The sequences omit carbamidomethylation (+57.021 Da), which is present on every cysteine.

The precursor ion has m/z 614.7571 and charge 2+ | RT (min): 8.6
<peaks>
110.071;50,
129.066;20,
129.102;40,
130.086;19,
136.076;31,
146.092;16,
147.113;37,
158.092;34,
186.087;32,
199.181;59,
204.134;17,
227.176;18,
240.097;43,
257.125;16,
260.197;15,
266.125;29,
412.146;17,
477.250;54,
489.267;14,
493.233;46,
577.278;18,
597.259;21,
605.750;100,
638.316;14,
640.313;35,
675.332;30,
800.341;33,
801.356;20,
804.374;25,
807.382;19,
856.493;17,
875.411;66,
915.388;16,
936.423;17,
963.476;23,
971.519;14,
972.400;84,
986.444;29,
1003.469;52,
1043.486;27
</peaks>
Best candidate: QQGDCYGCLK [99%]
PTMs: only the fixed ones
Formula: C49H77N15O18S2
Calculated monoisotopic mass: 1227.5012 Da
Error: -1.3 ppm
Bond coverage: 6 of 9
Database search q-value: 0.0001
Protein: Putative barrier-to-autointegration factor (banf1, A0A2U9B939)
Protein positions: 74-83
Organism: Scophthalmus maximus
Neutral mass: 1227.500 Da
Residues the ladder does not order: G3-D4, G7-C8
Fragment ions:
* 129.102 = y1-H2O
* 130.086 = y1-NH3
* 136.076 = imm(Y)
* 147.113 = y1
* 240.097 = b2-NH3
* 257.125 = b2
* 260.197 = y2
* 412.146 = b4-NH3
* 477.250 = y4
* 605.750 = prec-H2O²⁺
* 640.313 = y5
* 800.341 = y6
* 972.400 = y8
Apparently also in the isolation window: IIQAEGEAEAAK, 2+, precursor 615.32. Ions: b2 227.176, y5 489.267, y7 675.332, y8 804.374, y9 875.411, y10 1003.469

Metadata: The sample analysed here came from Scophthalmus maximus. Conditions of this sample: material: liver lipid droplets; time: 48 hours post-injection; treatment: PBS injection (control). Cleaved with trypsin. Instrument: Q Exactive HF, HCD.